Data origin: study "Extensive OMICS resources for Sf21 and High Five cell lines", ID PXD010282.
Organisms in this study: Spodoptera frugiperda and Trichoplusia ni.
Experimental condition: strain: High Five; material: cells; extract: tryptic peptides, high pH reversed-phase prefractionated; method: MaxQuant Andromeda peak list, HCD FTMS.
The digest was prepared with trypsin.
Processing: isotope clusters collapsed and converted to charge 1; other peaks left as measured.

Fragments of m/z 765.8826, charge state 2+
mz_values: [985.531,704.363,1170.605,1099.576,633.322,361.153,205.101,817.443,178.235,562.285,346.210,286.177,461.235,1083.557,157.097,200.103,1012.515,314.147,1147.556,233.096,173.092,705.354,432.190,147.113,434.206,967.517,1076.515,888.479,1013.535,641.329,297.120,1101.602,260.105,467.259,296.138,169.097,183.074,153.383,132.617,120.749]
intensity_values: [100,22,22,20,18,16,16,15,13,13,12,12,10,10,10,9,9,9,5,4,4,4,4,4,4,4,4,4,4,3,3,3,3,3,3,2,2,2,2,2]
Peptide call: TMQANPALAATN[+0.9840]GAAK
Match confidence: confident, 99%
PTMs: deamidation on N12 | Elemental formula: C63H107N19O23S | Precursor error: -0.1 ppm | Intensity explained: 77% | Bond coverage: 12 of 15 | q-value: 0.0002 | Order not fixed by the main ion series: T1-M2, G13-A15
Peak annotations: 985.53 is y11, 704.36 is y8, 1170.61 is y13, 1099.58 is y12, 633.32 is y7, 361.15 is b3, 205.10 is a2, 817.44 is y9, 562.29 is y6, 346.21 is y4, 461.24 is y5, 200.10 is int(QA), 314.15 is int(QAN), 233.10 is b2, 173.09 is int(AT), 432.19 is b4, 147.11 is y1, 967.52 is y11-H2O, 888.48 is y10, 641.33 is y14-NH3 2+, 260.11 is int(MQ), 169.10 is int(PA)